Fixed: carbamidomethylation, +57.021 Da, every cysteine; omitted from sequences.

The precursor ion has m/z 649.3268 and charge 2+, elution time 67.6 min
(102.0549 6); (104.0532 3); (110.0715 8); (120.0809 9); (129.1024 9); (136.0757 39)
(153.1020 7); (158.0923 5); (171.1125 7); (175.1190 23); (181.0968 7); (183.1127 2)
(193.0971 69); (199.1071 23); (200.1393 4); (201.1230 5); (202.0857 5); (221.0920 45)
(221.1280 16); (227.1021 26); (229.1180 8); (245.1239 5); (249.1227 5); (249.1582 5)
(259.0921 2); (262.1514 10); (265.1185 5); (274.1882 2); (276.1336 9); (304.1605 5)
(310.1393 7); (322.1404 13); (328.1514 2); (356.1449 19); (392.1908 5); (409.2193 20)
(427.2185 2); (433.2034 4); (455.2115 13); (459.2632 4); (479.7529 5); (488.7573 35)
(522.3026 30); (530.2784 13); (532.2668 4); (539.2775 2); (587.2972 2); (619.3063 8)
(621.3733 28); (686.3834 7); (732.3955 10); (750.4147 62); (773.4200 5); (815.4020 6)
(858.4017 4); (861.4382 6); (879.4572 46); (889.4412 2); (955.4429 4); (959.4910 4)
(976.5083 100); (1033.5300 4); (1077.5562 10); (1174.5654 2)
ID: GYTPEEVIFSR
Est. probability: 0.99
Molecular formula: C59H88N14O19 | Mass error: +3.1 ppm | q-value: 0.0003 | Protein: Carboxylic ester hydrolase (DPMN_140270, A0A9D4G7A5) | Taxon: Dreissena polymorpha | Precursor neutral mass: 1296.639 Da | Residues the ladder does not order: G1-Y2
Ion assignments: {"976.5083": "y8", "193.0971": "a2", "750.4147": "y6", "879.4572": "y7", "221.0920": "b2", "136.0757": "imm Y", "488.7573": "y8^2", "522.3026": "y4", "621.3733": "y5", "227.1021": "PE internal", "175.1190": "y1", "199.1071": "TP internal", "409.2193": "y3", "356.1449": "PEE internal", "322.1404": "b3", "530.2784": "y9-H2O^2", "455.2115": "PEEV internal", "1077.5562": "y9", "262.1514": "y2", "120.0809": "imm F", "229.1180": "EV internal", "310.1393": "TPE-H2O internal", "171.1125": "TP-CO internal", "181.0968": "TP-H2O internal", "102.0549": "imm E", "861.4382": "y7-H2O", "479.7529": "y8-H2O^2", "158.0923": "y1-NH3", "245.1239": "y2-NH3", "392.1908": "y3-NH3", "201.1230": "EV-CO internal", "265.1185": "YT internal", "959.4910": "y8-NH3", "259.0921": "EE internal", "539.2775": "y9^2", "328.1514": "TPE internal"}

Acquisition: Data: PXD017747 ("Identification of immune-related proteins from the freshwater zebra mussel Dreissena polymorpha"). The sample comes from Dreissena polymorpha. The digestion used trypsin. Acquisition instrument: Q Exactive HF.